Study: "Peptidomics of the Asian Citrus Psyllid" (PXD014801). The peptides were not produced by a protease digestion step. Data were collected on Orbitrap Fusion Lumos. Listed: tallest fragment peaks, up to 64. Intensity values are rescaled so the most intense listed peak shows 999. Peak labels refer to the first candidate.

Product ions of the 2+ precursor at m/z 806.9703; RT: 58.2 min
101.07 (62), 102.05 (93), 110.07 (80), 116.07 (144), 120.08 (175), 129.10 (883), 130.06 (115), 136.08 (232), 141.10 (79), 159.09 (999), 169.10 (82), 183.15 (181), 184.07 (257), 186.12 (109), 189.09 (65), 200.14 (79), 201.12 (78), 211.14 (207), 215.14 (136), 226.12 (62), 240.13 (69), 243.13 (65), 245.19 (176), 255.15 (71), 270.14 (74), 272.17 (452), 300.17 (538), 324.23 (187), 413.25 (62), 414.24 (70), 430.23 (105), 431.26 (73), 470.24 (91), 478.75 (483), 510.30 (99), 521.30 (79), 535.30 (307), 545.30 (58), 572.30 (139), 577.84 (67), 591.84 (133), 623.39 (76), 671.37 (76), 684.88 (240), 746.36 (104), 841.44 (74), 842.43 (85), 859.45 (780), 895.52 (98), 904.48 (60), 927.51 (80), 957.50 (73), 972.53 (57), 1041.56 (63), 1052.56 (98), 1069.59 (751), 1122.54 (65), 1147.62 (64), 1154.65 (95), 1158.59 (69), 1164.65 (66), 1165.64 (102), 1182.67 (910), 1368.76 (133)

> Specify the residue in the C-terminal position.
Leucine or isoleucine, L/I.

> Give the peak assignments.
immonium W 159.09 | b11 1182.67 | b8 859.45 | b10 1069.59 | internal IW 300.17 | b9^2 478.75 | internal IW-CO 272.17 | b10^2 535.30 | b12^2 684.88 | internal LP 211.14 | internal LPI 324.23 | internal LP-CO 183.15 | y2 245.19 | b11^2 591.84 | b12 1368.76 | b8^2 430.23 | b7 746.36 | b11-NH3 1165.64 | internal PIIW 510.30 | b10-NH3 1052.56 | immonium E 102.05 | b9-NH3^2 470.24 | b8-NH3 842.43 | internal PIIWL 623.39 | b8-H2O 841.44 | b3-H2O 270.14 | y3 431.26 | b2 189.09 | y3-H2O 413.25 | b5 545.30

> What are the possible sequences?
TSVKESNLPIIWLL
How sure: 0.99

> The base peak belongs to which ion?
The identity of the m/z 159.09 peak is immonium W: the immonium ion of tryptophan.

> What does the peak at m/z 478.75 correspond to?
The m/z 478.75 peak is b9^2, meaning the first 9 residues (TSVKESNLP), charge 2+.